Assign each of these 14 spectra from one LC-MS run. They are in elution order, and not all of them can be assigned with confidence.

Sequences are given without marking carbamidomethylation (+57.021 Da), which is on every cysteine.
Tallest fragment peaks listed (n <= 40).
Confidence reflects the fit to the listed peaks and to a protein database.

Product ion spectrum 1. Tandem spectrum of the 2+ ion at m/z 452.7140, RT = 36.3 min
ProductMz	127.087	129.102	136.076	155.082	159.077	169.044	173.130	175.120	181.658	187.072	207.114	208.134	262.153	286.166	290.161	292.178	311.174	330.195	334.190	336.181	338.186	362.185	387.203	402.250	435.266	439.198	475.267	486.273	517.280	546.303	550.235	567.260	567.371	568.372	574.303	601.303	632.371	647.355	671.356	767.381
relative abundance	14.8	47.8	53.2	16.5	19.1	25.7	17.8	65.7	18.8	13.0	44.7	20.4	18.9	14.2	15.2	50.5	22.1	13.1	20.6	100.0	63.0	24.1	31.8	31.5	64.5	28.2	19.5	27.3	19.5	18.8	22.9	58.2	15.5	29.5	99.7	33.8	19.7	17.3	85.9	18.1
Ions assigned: y1 +R (175.12), y3 +PD (387.20), y4 +V (486.27), y5 +D (601.30)
Interpretation: M(ox)GVDVPDR
Certainty: 0.90

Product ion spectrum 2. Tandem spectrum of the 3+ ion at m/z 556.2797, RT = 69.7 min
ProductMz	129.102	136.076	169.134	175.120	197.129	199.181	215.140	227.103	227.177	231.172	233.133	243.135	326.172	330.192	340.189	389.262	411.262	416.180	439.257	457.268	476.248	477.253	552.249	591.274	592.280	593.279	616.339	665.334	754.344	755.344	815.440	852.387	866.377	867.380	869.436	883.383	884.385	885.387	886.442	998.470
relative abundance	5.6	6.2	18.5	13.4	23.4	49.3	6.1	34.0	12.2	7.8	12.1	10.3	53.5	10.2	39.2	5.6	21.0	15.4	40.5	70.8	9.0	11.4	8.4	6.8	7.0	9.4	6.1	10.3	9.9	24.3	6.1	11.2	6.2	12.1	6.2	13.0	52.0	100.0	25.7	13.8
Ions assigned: -
Interpretation: not identified

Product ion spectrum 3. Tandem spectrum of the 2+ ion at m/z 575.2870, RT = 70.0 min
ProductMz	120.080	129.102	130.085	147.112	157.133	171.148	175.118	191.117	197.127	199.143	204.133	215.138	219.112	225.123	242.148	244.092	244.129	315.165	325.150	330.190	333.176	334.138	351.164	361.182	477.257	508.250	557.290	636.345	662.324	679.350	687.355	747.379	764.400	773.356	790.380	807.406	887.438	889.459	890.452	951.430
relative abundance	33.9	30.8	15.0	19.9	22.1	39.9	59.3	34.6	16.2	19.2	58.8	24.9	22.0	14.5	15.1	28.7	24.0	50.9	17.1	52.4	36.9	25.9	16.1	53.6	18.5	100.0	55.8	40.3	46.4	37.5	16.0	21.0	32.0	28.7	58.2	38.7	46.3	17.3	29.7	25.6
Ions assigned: y1 +R (175.12), b2 +TL (215.14), b7 (790.38), b2-H2O (197.13), b7-NH3 (773.36)
Interpretation: TLCSKAENAR
Certainty: 0.30
Could also be: something else (0.70)

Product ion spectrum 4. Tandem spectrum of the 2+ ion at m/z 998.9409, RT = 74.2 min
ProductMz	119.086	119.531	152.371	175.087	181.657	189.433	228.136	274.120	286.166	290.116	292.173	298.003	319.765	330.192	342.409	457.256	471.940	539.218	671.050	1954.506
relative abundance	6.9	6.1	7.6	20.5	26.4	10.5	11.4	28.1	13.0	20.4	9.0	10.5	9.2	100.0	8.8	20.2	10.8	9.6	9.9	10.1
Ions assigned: -
Interpretation: no reliable match

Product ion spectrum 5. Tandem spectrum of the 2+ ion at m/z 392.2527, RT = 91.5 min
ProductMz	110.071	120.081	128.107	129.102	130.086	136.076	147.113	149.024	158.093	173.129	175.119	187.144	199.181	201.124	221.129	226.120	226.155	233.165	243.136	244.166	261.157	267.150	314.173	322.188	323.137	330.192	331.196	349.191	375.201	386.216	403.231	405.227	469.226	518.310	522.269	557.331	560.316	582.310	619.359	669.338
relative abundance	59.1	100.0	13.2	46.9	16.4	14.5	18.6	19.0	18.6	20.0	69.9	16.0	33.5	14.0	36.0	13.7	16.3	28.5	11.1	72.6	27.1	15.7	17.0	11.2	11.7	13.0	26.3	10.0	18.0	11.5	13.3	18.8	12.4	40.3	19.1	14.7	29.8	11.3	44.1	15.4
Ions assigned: -
Interpretation: unknown

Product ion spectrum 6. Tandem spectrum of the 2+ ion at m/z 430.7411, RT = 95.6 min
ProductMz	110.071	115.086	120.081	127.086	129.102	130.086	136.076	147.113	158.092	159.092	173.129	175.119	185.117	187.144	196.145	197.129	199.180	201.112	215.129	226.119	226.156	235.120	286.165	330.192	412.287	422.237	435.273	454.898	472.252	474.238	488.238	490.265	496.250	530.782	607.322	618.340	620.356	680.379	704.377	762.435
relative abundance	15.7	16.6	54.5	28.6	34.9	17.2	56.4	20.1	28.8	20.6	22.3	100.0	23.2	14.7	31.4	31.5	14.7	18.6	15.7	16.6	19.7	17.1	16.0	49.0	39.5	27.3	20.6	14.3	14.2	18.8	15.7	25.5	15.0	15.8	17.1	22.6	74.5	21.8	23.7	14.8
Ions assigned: y1 +R (175.12), y5 (607.32), y6 +P (704.38), y1-NH3 (158.09), immonium F (120.08)
Interpretation: RPPTSFR
Certainty: 0.65
Could also be: something else (0.35)

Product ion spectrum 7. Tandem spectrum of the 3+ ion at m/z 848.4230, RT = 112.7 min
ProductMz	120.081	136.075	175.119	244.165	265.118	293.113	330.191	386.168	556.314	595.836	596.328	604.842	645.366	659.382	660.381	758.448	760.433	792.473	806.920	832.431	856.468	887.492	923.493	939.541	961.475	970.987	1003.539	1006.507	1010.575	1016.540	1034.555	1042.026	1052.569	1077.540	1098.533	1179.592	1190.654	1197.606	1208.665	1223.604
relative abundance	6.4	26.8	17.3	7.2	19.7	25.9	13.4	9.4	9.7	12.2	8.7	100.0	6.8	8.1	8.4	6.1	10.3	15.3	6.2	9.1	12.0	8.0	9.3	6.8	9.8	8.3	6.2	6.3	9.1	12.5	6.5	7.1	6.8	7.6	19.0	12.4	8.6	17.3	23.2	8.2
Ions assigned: y1 +R (175.12), y7 (659.38), y7(2+) (330.19), y8 +T (760.43), y9 +Y (923.49), y13 (1223.60), immonium F (120.08), immonium Y (136.08)
Interpretation: TGSDTMFVAPVTIGDGAYTGAGTVVR
Certainty: 0.60
Could also be: something else (0.40)

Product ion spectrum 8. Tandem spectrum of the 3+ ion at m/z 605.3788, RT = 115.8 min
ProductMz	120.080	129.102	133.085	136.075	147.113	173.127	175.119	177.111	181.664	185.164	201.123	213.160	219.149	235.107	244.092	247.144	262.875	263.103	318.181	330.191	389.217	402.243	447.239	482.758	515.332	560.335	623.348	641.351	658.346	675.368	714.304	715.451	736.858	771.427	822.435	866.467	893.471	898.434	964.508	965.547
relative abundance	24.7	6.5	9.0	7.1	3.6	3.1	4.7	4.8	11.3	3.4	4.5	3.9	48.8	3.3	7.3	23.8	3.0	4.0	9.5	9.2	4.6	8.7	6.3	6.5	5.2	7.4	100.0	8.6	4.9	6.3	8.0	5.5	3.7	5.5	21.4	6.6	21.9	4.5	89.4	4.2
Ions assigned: -
Interpretation: no peptide assigned

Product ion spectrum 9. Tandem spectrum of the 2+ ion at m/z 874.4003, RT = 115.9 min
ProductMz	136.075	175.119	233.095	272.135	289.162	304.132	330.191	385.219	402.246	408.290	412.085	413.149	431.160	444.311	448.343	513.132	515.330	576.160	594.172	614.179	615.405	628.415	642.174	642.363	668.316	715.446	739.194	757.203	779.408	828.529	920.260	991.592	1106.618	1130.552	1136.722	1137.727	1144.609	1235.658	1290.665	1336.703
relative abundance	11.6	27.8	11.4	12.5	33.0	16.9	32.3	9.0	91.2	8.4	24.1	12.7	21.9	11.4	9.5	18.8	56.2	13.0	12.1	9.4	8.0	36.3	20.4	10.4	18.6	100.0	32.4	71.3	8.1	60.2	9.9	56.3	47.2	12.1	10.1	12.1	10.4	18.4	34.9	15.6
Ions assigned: -
Interpretation: no reliable match

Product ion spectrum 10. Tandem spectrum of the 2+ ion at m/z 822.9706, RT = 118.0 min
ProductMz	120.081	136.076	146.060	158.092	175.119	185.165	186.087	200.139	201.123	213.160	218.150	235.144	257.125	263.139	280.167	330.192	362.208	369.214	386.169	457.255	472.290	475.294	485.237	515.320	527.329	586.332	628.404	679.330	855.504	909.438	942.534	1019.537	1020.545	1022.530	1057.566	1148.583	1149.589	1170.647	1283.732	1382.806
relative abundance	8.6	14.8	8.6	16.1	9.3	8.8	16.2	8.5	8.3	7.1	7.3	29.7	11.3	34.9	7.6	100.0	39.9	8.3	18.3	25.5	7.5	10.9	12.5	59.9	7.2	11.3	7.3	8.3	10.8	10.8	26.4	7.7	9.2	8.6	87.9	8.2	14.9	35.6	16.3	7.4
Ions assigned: -
Interpretation: not identified
Several fragments fit a peptide of similar m/z: YVVLINGSLVNPSLR [z=2] - y1 (175.12), b2 (263.14), b3 (362.21), y4 (472.29), b4 (475.29), y5 (586.33), y9 (942.53)

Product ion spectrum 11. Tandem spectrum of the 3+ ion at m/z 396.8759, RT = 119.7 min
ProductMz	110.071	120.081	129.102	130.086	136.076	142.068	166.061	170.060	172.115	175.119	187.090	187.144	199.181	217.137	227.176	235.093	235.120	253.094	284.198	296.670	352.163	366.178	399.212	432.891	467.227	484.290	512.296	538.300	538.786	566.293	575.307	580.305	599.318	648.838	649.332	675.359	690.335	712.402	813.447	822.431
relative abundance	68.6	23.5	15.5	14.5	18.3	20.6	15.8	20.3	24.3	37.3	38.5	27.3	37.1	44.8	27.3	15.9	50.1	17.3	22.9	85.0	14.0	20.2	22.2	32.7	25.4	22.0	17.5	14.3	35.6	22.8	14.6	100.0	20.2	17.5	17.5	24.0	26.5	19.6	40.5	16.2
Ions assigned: y4 (484.29), y5 +D (599.32), y6 +L (712.40), y7 +T (813.45), y1-H2O (129.10), y1-NH3 (130.09), a2 (235.09), immonium H (110.07)
Interpretation: MMITLDHVTK
Certainty: 0.90

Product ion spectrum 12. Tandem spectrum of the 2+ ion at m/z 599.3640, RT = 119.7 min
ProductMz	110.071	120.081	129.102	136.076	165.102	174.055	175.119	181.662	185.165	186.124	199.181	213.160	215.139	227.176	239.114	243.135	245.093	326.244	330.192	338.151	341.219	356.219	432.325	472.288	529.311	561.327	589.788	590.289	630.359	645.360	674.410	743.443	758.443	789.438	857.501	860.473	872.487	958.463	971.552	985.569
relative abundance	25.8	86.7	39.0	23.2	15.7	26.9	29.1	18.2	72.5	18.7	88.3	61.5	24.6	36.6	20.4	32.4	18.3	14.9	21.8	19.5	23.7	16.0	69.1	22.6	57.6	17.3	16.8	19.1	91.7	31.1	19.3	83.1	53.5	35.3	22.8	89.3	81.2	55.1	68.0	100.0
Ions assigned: y1 +R (175.12), y4 +PLS (472.29), y5 +G (529.31), y6 +T (630.36), y7 +L (743.44), y8 +E (872.49), y9 +L (985.57), b2 +VL (213.16), b3 +L (326.24), a2 (185.17), int LLE (356.22)
Interpretation: VLLELTGPLSR
Certainty: 0.90

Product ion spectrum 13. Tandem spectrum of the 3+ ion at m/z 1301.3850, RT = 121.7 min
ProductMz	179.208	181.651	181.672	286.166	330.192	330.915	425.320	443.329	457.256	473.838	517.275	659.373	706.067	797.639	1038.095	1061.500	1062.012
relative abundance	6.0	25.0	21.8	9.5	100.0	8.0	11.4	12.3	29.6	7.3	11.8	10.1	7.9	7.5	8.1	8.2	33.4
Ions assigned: -
Interpretation: not identified

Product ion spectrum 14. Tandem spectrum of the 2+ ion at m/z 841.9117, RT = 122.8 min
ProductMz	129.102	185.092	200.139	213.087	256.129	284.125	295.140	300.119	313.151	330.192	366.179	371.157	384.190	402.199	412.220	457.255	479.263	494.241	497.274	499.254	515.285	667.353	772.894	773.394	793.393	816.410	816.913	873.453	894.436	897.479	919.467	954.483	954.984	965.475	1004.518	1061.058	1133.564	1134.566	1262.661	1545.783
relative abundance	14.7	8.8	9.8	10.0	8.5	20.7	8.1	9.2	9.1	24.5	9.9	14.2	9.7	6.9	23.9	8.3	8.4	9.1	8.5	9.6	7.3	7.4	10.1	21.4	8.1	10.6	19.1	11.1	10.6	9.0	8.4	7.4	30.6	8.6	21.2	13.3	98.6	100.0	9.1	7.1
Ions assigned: -
Interpretation: unknown
Several fragments fit a peptide of similar m/z: GATTALVYLSPDAKPAATGLESTMR [z=3] - b5 (402.20), y4 (494.24), b6 (515.29), y7 (793.39), y8 (894.44), y9 (965.48), y11 (1133.56)

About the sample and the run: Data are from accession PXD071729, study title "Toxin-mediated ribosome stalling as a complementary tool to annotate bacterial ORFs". Taxonomy: Mycobacterium tuberculosis H37Rv. The proteins underwent trypsin digestion. Instrument = Orbitrap Eclipse.